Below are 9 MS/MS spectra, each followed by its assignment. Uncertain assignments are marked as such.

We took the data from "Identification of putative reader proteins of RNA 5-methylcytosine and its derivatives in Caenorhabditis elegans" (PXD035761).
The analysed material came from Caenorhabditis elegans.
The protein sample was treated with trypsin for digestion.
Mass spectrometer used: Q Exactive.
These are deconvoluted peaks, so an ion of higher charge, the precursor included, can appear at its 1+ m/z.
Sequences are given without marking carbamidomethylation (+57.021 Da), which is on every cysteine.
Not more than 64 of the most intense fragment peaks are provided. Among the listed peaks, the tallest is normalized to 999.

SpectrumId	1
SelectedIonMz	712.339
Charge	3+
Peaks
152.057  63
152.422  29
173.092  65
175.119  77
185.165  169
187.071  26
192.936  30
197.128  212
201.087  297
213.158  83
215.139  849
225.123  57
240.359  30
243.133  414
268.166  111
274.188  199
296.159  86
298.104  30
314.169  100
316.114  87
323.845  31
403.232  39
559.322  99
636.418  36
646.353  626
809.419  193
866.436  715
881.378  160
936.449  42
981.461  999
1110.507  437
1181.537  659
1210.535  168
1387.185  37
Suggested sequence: SVFEVLYDAEDSELTNFR selected as M+1
ID confidence: good, 90%
Alternative assignments: nothing close
Modified residues: none | Formula: C95H140N22O34 | Source protein: DRIM domain-containing protein (utp-20, Q19545)
Fragment matches: y1 175.119, internal DAE-H2O 298.104, internal DAE 316.114, y7 866.436, y8 981.461, y9 1110.507, y10 1181.537

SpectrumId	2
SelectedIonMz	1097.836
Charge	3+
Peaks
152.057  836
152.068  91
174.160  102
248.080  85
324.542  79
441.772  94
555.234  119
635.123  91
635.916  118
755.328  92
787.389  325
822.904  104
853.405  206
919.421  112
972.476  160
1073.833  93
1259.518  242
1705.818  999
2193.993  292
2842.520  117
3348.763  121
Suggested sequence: M[Oxidation]HGNVPGAAMYNPTQPGPGYYVANPMQQQR selected as M+1
ID confidence: tentative, 50%
Alternative assignments: MHGNVP[Oxidation]GAAMYNPTQPGPGYYVANPMQQQR selected as M+1, speculative, 10%; something else, tentative, 40%
Fragment matches (top candidate): b5 555.234, y6 787.389, y15(2+) 853.405, y8 972.476, b12 1259.518, y15 1705.818

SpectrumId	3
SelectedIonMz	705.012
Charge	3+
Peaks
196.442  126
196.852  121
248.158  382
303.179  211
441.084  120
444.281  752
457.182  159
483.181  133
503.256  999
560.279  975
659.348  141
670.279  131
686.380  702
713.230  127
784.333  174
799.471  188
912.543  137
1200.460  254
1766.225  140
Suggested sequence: HSTASDANESAELLNQPVTK selected as M+1
ID confidence: good, 90%
Alternative assignments: nothing close
Modified residues: none | Formula: C87H142N26O35 | Source protein: PHD-type domain-containing protein (athp-1, Q18605)
Fragment matches: y2 248.158, y4 444.281, b9(2+) 457.182, b7 670.279, y6 686.380, b8 784.333, y7 799.471, y8 912.543, b12 1200.460

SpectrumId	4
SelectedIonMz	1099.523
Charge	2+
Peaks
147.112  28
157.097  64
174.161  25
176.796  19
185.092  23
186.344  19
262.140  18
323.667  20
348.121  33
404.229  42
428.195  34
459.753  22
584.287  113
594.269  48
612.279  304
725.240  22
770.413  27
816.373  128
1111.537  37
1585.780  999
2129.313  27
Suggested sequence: SPPCGIPPFLDSLPEDAQEK selected as M+1
ID confidence: tentative, 60%
Alternative assignments: something else, tentative, 40%
Fragment matches: y1 147.112, a2 157.097, b2 185.092, internal PCGI 428.195, a6 584.287, b6-H2O 594.269, b6 612.279, y7 816.373, y14 1585.780

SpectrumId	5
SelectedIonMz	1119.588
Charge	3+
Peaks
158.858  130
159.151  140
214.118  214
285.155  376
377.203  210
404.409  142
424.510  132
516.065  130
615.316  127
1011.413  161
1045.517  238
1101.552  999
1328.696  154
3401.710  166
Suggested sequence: AAAAPTLSPPADTTITTLYIGNLGPSGAQQVTEK selected as M+2
ID confidence: tentative, 60%
Alternative assignments: something else, tentative, 40%
Fragment matches: b3 214.118, b4 285.155, y3 377.203, b12-H2O 1045.517, y11 1101.552, y13 1328.696

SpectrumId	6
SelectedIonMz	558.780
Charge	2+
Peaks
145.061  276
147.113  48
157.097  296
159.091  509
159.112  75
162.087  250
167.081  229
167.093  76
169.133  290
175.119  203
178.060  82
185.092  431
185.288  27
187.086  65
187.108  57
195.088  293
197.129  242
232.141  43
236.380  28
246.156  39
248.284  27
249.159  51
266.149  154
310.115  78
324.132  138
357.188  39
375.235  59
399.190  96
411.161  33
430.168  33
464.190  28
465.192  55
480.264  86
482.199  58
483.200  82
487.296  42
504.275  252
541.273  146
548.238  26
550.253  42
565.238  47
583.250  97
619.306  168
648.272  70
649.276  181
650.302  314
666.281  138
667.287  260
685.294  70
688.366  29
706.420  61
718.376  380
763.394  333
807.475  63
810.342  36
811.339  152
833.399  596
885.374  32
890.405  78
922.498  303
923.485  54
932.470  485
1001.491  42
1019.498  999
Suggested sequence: PSVDVDELSR
ID confidence: firm, 99%
Alternative assignments: nothing close
Modified residues: none | Formula: C46H77N13O19 | Source protein: Nuclear anchorage protein 1 (anc-1, Q9N4M4)
Fragment matches: a2 157.097, internal SV-CO 159.112, b2-H2O 167.081, y1 175.119, b2 185.092, internal SV 187.108, b3-H2O 266.149, y3 375.235, b4 399.190, y4 504.275, y5 619.306, y6 718.376, y7 833.399, y8 932.470, y9-H2O 1001.491, y9 1019.498

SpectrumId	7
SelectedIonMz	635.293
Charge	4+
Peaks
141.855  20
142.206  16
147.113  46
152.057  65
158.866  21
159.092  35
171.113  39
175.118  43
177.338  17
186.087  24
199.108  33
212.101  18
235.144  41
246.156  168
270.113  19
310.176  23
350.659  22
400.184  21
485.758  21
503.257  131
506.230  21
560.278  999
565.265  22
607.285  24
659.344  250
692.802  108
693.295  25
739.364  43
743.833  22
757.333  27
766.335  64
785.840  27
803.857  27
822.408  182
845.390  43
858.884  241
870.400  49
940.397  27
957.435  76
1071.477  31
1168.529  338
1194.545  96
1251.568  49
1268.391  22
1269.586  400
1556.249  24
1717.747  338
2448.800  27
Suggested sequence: NNYRNAHSATTWS[Formyl]GQYVGGAEAR
ID confidence: speculative, 15%
Alternative assignments: NNYRNAHSATT[Formyl]WSGQYVGGAEAR, speculative, 15%; something else, fair, 70%
Fragment matches (top candidate): immonium W 159.092, y1 175.118, internal NA 186.087, y2 246.156, y5 503.257, b9-NH3(2+) 506.230, y6 560.278, b10(2+) 565.265, y7 659.344, b13-H2O(2+) 757.333, b13(2+) 766.335, b14-H2O(2+) 785.840, y8 822.408, b15(2+) 858.884, b7 870.400, b16(2+) 940.397, b8 957.435

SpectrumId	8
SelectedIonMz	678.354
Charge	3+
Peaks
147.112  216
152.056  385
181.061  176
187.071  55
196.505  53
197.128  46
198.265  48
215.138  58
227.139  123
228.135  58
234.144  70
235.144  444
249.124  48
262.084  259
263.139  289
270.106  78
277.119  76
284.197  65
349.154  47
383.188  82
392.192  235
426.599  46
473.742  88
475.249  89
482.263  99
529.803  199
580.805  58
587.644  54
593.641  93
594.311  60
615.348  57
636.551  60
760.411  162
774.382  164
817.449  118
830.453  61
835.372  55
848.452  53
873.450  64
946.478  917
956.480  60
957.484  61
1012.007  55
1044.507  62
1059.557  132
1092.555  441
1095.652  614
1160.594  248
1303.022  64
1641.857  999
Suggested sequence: [Delta:H(2)C(2)]-DIHPGDLVTIGECRPLSK
ID confidence: speculative, 35%
Alternative assignments: something else, fair, 65%
Fragment matches: y1 147.112, internal GE 187.071, internal TI-H2O 197.128, internal TI 215.138, a2 227.139, y2 234.144, internal PGD 270.106, b3 392.192, y8(2+) 473.742, internal PGDLV 482.263, y10(2+) 580.805, y16(3+) 593.641, y6 760.411, b7 774.382, b8 873.450, y8 946.478, b9-H2O 956.480, b9-H2O iso1 957.484, y9 1059.557, y10 1160.594, y15 1641.857

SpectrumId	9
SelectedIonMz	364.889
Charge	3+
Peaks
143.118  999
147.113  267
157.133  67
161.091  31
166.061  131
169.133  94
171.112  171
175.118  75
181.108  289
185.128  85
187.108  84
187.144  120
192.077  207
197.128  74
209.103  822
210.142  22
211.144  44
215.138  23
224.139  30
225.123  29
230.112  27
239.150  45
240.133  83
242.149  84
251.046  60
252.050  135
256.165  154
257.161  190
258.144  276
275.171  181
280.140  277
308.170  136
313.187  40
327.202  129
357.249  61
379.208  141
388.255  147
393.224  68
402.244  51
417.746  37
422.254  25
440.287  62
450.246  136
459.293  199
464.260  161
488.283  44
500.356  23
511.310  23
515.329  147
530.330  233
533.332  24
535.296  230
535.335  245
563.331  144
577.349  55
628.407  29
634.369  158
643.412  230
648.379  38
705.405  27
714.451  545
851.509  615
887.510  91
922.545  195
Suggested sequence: AVAHALAALQK
ID confidence: firm, 99%
Alternative assignments: nothing close
Modified residues: none | Formula: C49H85N15O13 | Source protein: Methylcrotonoyl-CoA carboxylase subunit alpha, mitochondrial (mccc-1, O45430)
Fragment matches: a2 143.118, y1 147.113, internal AL-CO 157.133, b2 171.112, internal AH-CO 181.108, internal AL 185.128, internal AH 209.103, b3-H2O 224.139, b3 242.149, internal ALA 256.165, y2-H2O 257.161, y2-NH3 258.144, y2 275.171, internal AHA 280.140, internal VAH 308.170, internal ALQ 313.187, internal ALAA 327.202, b4 379.208, y3 388.255, internal AHAL 393.224, y8-NH3(2+) 417.746, b5 450.246, y4 459.293, y10(2+) 511.310, y5 530.330, a6 535.335, b6 563.331, b7 634.369, y6 643.412, b8 705.405, y7 714.451, y8 851.509, y9 922.545